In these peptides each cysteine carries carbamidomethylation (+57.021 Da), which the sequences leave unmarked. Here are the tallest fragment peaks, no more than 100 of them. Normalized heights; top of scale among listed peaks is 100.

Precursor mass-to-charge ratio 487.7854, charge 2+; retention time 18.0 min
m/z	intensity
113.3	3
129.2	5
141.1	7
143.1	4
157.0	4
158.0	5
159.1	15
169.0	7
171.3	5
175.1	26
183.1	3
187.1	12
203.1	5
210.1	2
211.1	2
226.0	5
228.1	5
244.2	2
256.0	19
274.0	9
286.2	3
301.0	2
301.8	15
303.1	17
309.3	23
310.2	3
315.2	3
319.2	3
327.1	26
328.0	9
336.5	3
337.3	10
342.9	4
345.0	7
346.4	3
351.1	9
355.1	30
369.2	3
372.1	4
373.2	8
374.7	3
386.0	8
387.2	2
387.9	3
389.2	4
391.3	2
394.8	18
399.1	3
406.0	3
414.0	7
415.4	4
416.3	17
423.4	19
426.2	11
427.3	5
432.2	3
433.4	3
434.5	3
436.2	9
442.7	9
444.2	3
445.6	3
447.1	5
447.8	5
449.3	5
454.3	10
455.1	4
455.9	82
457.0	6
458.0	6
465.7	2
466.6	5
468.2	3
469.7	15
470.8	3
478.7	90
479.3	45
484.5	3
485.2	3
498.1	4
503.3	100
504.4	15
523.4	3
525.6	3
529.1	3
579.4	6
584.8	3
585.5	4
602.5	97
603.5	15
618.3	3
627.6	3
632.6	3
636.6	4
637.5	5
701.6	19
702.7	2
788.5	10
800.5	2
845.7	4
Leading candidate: EGSVVSLKR (prob. 99%)
PTMs: none
Elemental formula: C41H75N13O14
Precursor mass error: +0.6 ppm
Matched intensity: 52%
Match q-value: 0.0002
Observed mass: 973.556 Da
Interpreted peaks: 175.1 y1 +R; 303.1 y2 +K; 416.3 y3 +L; 503.3 y4 +S; 602.5 y5 +V; 301.8 y5(2+); 701.6 y6 +V; 788.5 y7 +S; 394.8 y7(2+); 423.4 y8(2+) +G; 187.1 b2 +EG; 274.0 b3 +S; 373.2 b4 +V; 800.5 b8; 169.0 b2-H2O; 355.1 b4-H2O; 454.3 b5-H2O; 159.1 a2; 478.7 p-H2O(2+); 455.1 b5-H2O 13C; 504.4 y4 13C; 603.5 y5 13C; 702.7 y6 13C

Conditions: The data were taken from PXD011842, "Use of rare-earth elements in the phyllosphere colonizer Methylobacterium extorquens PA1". The material is from Methylorubrum extorquens PA1. The proteins had been digested by trypsin. The fragmentation method was HCD, and the measurements were made on Orbitrap Fusion. Low-resolution MS/MS; allow 0.5 m/z on fragment masses.